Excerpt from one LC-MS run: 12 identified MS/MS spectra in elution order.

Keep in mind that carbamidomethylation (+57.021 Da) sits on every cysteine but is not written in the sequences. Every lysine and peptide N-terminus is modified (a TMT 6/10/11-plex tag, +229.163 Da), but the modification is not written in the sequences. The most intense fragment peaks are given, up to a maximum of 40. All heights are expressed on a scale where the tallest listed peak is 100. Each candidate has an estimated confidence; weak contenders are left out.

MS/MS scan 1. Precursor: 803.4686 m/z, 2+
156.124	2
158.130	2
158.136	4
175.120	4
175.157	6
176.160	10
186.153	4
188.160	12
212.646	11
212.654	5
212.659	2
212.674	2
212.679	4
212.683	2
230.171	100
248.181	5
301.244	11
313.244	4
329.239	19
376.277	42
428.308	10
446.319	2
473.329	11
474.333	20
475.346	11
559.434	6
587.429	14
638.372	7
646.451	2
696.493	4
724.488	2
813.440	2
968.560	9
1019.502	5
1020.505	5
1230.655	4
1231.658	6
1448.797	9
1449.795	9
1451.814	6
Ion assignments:
y1 +K	376.277
y3 +FD	638.372
y6 +HED	1019.502
b1 +K	587.429
b2 +H	724.488
b4 +ED	968.560
b6 +FD	1230.655
a1	559.434
a2	696.493
whole tag	230.171
y6 iso1	1020.505
Best hit: KHEDFDK, 90%

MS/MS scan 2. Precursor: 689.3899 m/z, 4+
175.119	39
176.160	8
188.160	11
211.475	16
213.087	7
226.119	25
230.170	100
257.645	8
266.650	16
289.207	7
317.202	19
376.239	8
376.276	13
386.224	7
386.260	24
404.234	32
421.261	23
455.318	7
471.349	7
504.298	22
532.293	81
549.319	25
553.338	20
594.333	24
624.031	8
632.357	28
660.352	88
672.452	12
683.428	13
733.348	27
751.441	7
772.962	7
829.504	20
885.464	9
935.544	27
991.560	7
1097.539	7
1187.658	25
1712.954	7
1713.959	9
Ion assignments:
y1 +R	175.119
y7	733.348
y9 +PK	1187.658
y9^2	594.333
y10^2 +K	772.962
y11^2 +L	829.504
y11^3	553.338
y13^2 +PD	935.544
y13^3	624.031
b1 +S	317.202
b2 +S	404.234
b3 +Q	532.293
b4 +Q	660.352
b6 +PQ	885.464
b8 +PD	1097.539
b2-H2O	386.224
a1	289.207
a2	376.239
a3	504.298
a4	632.357
int PD	213.087
int QP	226.119
int KP	455.318
int LK	471.349
int PDLK	683.428
whole tag	230.170
Best hit: SSQQPQPDLKPKPSSGTER, 99%

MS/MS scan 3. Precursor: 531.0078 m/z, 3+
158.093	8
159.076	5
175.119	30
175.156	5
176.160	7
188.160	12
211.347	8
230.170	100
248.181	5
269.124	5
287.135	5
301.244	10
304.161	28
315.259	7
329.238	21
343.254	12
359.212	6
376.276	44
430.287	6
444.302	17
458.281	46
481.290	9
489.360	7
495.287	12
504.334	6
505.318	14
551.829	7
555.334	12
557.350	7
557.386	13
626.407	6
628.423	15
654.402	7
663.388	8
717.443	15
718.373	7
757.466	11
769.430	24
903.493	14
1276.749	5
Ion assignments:
y1 +K	376.276
y2 +L	489.360
b1 +E	359.212
b5^2	495.287
b6^2 +L	551.829
whole tag	230.170
Best hit: EKGSELLK, 90%

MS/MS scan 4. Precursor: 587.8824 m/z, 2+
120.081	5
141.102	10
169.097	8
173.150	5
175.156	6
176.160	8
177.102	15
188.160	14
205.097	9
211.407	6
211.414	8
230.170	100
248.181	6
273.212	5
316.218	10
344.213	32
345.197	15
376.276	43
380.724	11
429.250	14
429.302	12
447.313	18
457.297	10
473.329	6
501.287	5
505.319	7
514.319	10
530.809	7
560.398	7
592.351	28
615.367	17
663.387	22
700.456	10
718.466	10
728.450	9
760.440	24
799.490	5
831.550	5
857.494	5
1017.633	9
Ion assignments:
y1 +K	376.276
y2 +A	447.313
y3 +I	560.398
y5 +GT	718.466
y6 +L	831.550
b1 +N	344.213
b2 +L	457.297
b3 +G	514.319
b4 +T	615.367
b5 +I	728.450
b6 +A	799.490
y5-H2O	700.456
a1	316.218
a2	429.302
whole tag	230.170
Best hit: NLGTIAK, 99%

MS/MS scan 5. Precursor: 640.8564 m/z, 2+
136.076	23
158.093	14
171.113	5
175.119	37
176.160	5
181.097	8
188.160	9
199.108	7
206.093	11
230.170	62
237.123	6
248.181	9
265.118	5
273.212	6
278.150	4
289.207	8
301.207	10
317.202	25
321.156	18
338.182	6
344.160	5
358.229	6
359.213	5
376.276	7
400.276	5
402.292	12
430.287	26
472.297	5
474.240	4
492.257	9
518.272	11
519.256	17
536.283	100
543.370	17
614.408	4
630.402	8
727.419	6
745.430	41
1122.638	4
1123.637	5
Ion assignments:
y1 +R	175.119
y2 +Y	338.182
y4 +PT	536.283
b1 +S	317.202
b2 +L	430.287
b3 +L	543.370
b4 +S	630.402
b5 +D	745.430
y1-NH3	158.093
y2-NH3	321.156
y4-H2O	518.272
y4-NH3	519.256
y8-NH3^2	474.240
b5-H2O	727.419
a1	289.207
a2	402.292
int PT-CO	171.113
int PT-H2O	181.097
int PT	199.108
int TY-CO	237.123
int TY	265.118
immonium Y	136.076
whole tag	230.170
Best hit: SLLSDPTYR, 99%

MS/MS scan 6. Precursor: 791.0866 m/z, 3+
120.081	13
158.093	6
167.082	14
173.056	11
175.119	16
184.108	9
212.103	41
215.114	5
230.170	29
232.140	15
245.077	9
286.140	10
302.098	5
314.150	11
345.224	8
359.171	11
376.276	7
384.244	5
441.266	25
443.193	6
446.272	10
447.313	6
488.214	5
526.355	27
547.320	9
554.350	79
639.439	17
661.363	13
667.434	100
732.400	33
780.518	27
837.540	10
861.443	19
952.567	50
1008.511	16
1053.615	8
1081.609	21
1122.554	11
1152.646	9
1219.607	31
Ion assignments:
y1 +R	175.119
y2 +G	232.140
y3 +I	345.224
y4 +T	446.272
y5 +T	547.320
y6 +N	661.363
y7 +A	732.400
y8 +E	861.443
y9 +F	1008.511
y10 +N	1122.554
y11 +P	1219.607
b2 +PG	384.244
b3 +G	441.266
b4 +L	554.350
b5 +L	667.434
b6 +L	780.518
b7 +G	837.540
b8 +D	952.567
b9 +E	1081.609
b10 +A	1152.646
y1-NH3	158.093
y2-NH3	215.114
a4	526.355
a5	639.439
a9	1053.615
int GD	173.056
int PN-CO	184.108
int PN	212.103
int DE	245.077
int LGD	286.140
int GDE	302.098
int PNF	359.171
int PNFE	488.214
immonium F	120.081
whole tag	230.170
Best hit: PGGLLLGDEAPNFEANTTIGR, 99%

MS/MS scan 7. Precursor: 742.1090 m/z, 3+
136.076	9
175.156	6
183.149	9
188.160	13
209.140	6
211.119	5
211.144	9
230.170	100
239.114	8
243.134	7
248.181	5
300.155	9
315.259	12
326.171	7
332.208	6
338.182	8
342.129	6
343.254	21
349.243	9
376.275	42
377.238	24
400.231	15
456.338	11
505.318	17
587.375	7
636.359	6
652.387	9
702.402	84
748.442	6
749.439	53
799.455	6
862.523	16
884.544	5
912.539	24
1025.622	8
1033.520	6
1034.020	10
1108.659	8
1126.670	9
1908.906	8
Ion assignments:
y1 +K	376.275
y2 +E	505.318
y3 +F	652.387
y4 +P	749.439
y5 +L	862.523
b1 +F	377.238
b3 +PL	587.375
b4 +D	702.402
b5 +P	799.455
b6 +L	912.539
b7 +I	1025.622
b8 +T	1126.670
b8-H2O	1108.659
a1	349.243
a6	884.544
int PL-CO	183.149
int TH-CO	211.119
int PL	211.144
int TH	239.114
int PLD	326.171
int THV	338.182
whole tag	230.170
Best hit: FPLDPLITHVLPFEK, 99%

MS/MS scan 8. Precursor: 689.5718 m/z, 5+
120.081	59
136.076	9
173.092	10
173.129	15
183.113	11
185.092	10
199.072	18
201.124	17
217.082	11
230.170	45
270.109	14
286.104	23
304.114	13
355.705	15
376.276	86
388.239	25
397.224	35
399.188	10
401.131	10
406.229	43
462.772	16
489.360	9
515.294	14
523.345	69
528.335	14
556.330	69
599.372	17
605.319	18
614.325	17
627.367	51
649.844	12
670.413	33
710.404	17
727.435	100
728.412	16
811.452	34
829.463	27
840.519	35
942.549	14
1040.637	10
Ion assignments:
y1 +K	376.276
y2 +F	523.345
y3 +F	670.413
y4 +G	727.435
y5 +I	840.519
y7 +TV	1040.637
b2 +TG	388.239
b4 +PA	556.330
b5 +A	627.367
b6 +T	728.412
b7 +T	829.463
b8 +L	942.549
y4-NH3^2	355.705
b6-H2O	710.404
b7-H2O	811.452
a4	528.335
a5	599.372
int AT	173.092
int LS-CO	173.129
int LS-H2O	183.113
int DT-H2O	199.072
int LS	201.124
int DT	217.082
int SDT-H2O	286.104
int SDT	304.114
immonium F	120.081
whole tag	230.170
Best hit: TGPAATTLSDTAAAESLVDSSEVTVIGFFK, 90%

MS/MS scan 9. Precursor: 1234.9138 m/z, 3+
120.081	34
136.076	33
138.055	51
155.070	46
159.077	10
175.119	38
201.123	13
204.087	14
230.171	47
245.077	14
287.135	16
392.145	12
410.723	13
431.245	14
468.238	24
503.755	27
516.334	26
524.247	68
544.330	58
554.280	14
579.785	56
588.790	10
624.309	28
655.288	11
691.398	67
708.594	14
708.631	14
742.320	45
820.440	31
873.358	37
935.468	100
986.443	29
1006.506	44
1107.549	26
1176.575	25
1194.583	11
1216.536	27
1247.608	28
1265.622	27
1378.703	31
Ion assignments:
y1 +R	175.119
y4 +GYE	524.247
y5 +M	655.288
y6 +S	742.320
y7 +M	873.358
y8 +I	986.443
y10 +TE	1216.536
b2 +SN	431.245
b3 +L	544.330
b4 +F	691.398
b5 +E	820.440
b6 +D	935.468
b7 +A	1006.506
b8 +T	1107.549
b9 +S	1194.583
b10 +A	1265.622
b11 +L	1378.703
y2-NH3	287.135
b9-H2O	1176.575
b10-H2O	1247.608
a3	516.334
int SA	159.077
int VT	201.123
int ED	245.077
int FED	392.145
immonium F	120.081
immonium Y	136.076
whole tag	230.171
Best hit: SNLFEDATSALVTGQSYENMVTEIMSMGYER, 99%

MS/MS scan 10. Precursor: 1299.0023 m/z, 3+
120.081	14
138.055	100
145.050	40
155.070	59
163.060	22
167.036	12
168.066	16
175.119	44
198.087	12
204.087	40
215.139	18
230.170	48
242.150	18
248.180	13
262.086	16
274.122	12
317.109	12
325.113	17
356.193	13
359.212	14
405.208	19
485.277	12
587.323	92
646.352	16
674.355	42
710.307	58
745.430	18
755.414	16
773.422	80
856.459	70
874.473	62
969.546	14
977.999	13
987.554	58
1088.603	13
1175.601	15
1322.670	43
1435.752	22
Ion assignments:
y1 +R	175.119
y3 +TE	405.208
y5 +QL	646.352
y10	1175.601
y11 +F	1322.670
y12 +L	1435.752
b1 +E	359.212
b3 +LD	587.323
b4 +S	674.355
b5 +V	773.422
b6 +T	874.473
b7 +L	987.554
b8 +T	1088.603
b5-H2O	755.414
b6-H2O	856.459
b7-H2O	969.546
a5	745.430
int TL	215.139
int IQ	242.150
int TC	262.086
int CL	274.122
int SND	317.109
int NIQ	356.193
immonium F	120.081
whole tag	230.170
Best hit: ELDSVTLTCLSNDIGANIQWLFNSQSLQLTER, 90%

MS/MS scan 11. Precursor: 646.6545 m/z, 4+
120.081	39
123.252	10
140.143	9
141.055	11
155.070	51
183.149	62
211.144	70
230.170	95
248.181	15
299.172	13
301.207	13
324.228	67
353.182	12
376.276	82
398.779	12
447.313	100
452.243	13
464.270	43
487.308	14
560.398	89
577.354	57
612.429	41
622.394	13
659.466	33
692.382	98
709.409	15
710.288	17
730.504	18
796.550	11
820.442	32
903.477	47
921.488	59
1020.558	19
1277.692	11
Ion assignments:
y1 +K	376.276
y2 +A	447.313
y3 +L	560.398
y4 +V	659.466
y5 +A	730.504
b1 +A	301.207
b2 +Y	464.270
b3 +L	577.354
b4 +D	692.382
b5 +Q	820.442
b6 +T	921.488
b7 +V	1020.558
b6-H2O	903.477
int PI-CO	183.149
int PI	211.144
int LQG	299.172
int PIL	324.228
int PILLQG	622.394
whole tag	230.170
Best hit: AYLDQTVVPILLQGLAVLAK, 99%

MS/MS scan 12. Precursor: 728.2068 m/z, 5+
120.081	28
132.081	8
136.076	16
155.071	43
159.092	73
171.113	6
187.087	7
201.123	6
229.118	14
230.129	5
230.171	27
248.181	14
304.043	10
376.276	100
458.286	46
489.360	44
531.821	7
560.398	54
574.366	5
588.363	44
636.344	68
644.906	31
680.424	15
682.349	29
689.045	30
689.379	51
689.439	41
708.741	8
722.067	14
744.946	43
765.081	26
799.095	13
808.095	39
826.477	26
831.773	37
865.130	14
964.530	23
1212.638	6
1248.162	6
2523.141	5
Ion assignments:
y1 +K	376.276
y2 +L	489.360
y3 +A	560.398
y4 +E	689.439
b4^2	458.286
b5^2 +F	531.821
b6^2 +L	588.363
b7^2 +I	644.906
b8^2 +A	680.424
b9^2 +E	744.946
b10^2 +Y	826.477
b12^2 +FE	964.530
b13^3 +H	689.045
b14^3 +V	722.067
b15^3 +E	765.081
b16^3 +E	808.095
b17^3 +A	831.773
int AV	171.113
int VE-CO	201.123
int VE	229.118
immonium F	120.081
immonium Y	136.076
immonium W	159.092
whole tag	230.171
b13^3 iso1	689.379
Best hit: KNVDFLIAEYFEHVEEAVWAVEALK, 99%

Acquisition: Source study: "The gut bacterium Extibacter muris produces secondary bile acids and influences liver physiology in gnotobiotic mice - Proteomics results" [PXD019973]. This sample is of Mus musculus origin. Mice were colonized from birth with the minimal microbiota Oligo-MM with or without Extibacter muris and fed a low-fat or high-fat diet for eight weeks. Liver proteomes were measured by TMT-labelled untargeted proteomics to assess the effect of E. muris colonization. Conditions of this sample: material: liver. Enzymatic digestion was performed using trypsin. Note that the instrument was Q Exactive HF.